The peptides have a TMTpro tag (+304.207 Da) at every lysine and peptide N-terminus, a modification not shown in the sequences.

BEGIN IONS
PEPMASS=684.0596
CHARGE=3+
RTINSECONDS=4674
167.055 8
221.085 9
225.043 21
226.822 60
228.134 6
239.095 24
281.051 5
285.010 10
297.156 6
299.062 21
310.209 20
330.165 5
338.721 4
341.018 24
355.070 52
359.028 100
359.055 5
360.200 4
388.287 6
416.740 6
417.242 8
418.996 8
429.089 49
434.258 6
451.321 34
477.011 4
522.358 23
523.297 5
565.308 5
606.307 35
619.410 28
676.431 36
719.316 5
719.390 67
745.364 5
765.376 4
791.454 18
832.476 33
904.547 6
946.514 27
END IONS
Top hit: EGDLLNVTLDGPAK, confident
Mass error: -1.6 ppm | Bonds covered: 11 of 13 | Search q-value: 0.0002 | Protein: Flagellar L-ring protein (flgH, Q6MQD8) | Position in protein: 102-115 | Neutral mass: 2049.157 Da | Stretches of unproven order: G2-D3, V7-T8
Peak identities: internal-LN = 228.134, y3++ = 310.209, internal-TLD = 330.165, y4++ = 338.721, b1 = 434.258, y1 = 451.321, y2 = 522.358, b3 = 606.307, y3 = 619.410, y4 = 676.431, b4 = 719.390, y5 = 791.454, b5 = 832.476, y6 = 904.547, b6 = 946.514

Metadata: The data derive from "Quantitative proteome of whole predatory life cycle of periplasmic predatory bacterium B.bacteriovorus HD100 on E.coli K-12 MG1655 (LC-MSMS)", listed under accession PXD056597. The origin of the sample is Bdellovibrio bacteriovorus HD100. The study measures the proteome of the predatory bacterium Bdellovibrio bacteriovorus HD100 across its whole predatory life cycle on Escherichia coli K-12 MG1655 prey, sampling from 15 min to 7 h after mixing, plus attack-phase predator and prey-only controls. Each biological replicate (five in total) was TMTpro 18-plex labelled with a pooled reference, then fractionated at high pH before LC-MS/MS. Conditions of this sample: strain: HD100 and K-12 MG1655; material: cell pellet; genotype: wild type; medium: Ca/HEPES buffer. The sample was digested using trypsin. The measurements were made on Orbitrap Fusion Lumos.